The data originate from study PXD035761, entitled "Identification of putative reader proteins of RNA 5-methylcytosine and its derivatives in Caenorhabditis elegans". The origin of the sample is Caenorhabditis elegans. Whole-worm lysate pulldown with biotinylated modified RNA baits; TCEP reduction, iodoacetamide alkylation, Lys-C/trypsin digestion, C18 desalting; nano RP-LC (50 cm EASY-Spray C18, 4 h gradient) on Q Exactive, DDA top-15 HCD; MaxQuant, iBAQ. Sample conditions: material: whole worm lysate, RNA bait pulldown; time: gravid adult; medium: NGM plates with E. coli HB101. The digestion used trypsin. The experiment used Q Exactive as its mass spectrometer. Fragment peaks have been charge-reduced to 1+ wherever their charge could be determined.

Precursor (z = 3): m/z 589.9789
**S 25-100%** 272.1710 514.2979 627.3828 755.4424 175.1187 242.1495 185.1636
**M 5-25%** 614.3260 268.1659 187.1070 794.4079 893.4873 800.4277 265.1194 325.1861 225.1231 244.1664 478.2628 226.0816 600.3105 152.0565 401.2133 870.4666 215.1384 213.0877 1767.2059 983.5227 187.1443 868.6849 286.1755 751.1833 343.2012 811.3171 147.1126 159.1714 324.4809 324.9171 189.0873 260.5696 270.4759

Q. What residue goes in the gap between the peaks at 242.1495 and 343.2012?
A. The separation is 101.0517, consistent with threonine (T) at residue mass 101.0477.

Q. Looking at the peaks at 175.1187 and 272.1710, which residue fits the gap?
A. The two peaks differ by 97.0523; this matches proline (P), residue mass 97.0528.

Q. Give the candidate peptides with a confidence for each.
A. LQTLAENNEQILEPR
Probability correct: 0.99

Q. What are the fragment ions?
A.
272.1710 → y2+
514.2979 → y4+
627.3828 → y5+
755.4424 → y6+
175.1187 → y1+
242.1495 → b2+
268.1659 → int TLA-H2O
325.1861 → b3-H2O+
225.1231 → b2-NH3+
401.2133 → y3+
215.1384 → int TL
187.1443 → int TL-CO
286.1755 → int TLA
343.2012 → b3+

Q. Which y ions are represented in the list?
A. y1, y2, y3, y4, y5 and y6.

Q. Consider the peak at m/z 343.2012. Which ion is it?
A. For m/z 343.2012, the assignment is b3+: the first 3 residues (LQT), charge 1+.

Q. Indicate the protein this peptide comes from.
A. Eukaryotic translation initiation factor 3 subunit C (eif-3.C, O02328), residues 820 to 834.